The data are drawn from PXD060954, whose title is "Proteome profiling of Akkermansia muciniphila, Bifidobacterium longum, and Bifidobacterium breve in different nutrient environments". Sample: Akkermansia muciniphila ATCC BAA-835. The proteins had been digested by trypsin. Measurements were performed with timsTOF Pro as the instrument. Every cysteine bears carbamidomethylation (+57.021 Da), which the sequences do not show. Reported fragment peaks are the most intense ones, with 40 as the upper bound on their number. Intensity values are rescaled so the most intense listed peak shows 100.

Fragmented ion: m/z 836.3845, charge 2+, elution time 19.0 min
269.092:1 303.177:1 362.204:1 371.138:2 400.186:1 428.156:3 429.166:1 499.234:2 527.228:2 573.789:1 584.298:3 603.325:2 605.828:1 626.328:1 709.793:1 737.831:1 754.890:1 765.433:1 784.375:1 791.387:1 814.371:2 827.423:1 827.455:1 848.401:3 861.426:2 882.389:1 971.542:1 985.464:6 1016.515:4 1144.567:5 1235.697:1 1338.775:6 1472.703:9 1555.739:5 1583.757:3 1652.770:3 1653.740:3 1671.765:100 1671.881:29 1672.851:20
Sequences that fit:
- DGNLTWHGPGWEFR (0.90)
Modified residues: none | Elemental formula: C77H102N22O21 | Theoretical neutral mass: 1670.7590 Da | Error: -2.7 ppm | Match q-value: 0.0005 | Source protein: Alpha-1,3-galactosidase A (glaA, B2UL12) | Residues: 214-227
Ions assigned: {"1671.765": "precursor", "985.464": "y8", "848.401": "y7", "400.186": "b4", "791.387": "y6", "269.092": "b3-18"}